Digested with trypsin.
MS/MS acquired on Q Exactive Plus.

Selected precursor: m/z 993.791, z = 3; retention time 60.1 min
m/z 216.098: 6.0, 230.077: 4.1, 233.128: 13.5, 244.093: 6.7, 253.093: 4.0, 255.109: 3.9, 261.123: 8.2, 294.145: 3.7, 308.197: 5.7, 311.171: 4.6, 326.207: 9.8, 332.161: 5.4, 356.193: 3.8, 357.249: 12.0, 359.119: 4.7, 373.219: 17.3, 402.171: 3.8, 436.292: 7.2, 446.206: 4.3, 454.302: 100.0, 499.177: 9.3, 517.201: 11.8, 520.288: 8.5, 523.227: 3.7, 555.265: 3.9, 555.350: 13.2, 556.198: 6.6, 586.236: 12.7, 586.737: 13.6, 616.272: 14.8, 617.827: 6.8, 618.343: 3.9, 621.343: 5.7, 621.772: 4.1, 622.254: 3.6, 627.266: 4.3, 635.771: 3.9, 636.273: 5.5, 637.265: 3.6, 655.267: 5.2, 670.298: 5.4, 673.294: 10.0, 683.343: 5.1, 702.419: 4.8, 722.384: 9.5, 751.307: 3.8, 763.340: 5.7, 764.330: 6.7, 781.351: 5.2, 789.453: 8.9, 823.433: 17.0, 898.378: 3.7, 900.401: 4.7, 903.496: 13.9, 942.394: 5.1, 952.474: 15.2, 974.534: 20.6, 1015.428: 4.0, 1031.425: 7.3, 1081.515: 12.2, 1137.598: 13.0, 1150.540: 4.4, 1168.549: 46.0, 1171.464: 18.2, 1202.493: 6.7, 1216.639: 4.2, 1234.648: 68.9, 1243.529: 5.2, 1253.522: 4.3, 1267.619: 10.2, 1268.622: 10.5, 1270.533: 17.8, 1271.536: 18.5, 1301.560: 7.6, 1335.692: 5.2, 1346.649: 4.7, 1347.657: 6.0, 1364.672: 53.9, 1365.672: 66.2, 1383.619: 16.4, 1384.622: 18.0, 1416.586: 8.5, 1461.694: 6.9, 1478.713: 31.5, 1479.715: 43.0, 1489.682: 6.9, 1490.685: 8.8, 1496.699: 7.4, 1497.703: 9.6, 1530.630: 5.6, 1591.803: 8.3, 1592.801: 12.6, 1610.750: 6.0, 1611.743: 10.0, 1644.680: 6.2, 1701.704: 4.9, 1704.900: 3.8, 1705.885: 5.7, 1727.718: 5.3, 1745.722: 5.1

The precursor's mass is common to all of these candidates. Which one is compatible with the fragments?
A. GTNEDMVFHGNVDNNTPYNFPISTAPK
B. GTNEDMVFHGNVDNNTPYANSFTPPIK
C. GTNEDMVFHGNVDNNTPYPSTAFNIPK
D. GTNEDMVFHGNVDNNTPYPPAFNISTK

B = GTNEDMVFHGNVDNNTPYANSFTPPIK.

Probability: 0.99
Matched peaks:
- y3, 357.249
- y4, 454.302
- y5, 555.350
- y6, 702.419
- y7, 789.453
- y8, 903.496
- y9, 974.534
- y10, 1137.598
- y11, 1234.648
- y11^2+, 617.827
- y12, 1335.692
- b9, 1031.425
- b11, 1202.493
- b12, 1301.560
- b13, 1416.586
- b14, 1530.630
- b15, 1644.680
- b16, 1745.722
- y4-18, 436.292
- y11-18, 1216.639
- b3-18, 255.109
- b5-18, 499.177
- b16-18, 1727.718
- internal PPI, 308.197
- internal PYA, 332.161
- internal NED, 359.119
- internal PYAN, 446.206